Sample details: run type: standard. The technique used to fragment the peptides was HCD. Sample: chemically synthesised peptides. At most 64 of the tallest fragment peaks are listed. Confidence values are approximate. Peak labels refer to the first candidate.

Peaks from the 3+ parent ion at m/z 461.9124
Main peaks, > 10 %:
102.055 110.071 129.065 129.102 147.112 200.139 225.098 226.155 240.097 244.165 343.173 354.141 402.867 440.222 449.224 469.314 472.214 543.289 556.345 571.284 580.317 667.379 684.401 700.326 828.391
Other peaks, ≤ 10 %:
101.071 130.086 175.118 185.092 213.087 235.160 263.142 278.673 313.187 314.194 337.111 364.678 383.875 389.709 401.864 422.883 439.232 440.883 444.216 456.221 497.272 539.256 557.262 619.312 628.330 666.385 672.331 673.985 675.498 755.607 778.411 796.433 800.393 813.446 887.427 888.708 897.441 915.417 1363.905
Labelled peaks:
- 147.11: y1 +K
- 244.17: y2 +P
- 469.31: y4 +PK
- 235.16: y4²⁺
- 556.35: y5 +S
- 278.67: y5²⁺
- 684.40: y6 +Q
- 813.45: y7 +E
- 343.17: b3 +RAD
- 472.21: b4 +E
- 571.28: b5 +V
- 700.33: b6 +E
- 828.39: b7 +Q
- 915.42: b8 +S
- 619.31: b11²⁺ +PKP
- 129.10: y1-H2O
- 130.09: y1-NH3
- 226.16: y2-H2O
- 667.38: y6-NH3
- 444.22: a4
- 543.29: a5
- 672.33: a6
- 800.39: a7
- 887.43: a8
- 185.09: int SP
- 313.19: int SPK
- 101.07: imm. Q
- 102.06: imm. E
Peptide call: RADEVEQSPKPK
Match probability: 99%
Modified residues: none
Elemental formula: C58H98N18O21
Theoretical neutral mass: 1382.7154 Da
Cleavages seen: 8 of 11
Neutral mass: 1382.715 Da
Order not fixed by the main ion series: R1-D3, P9-K10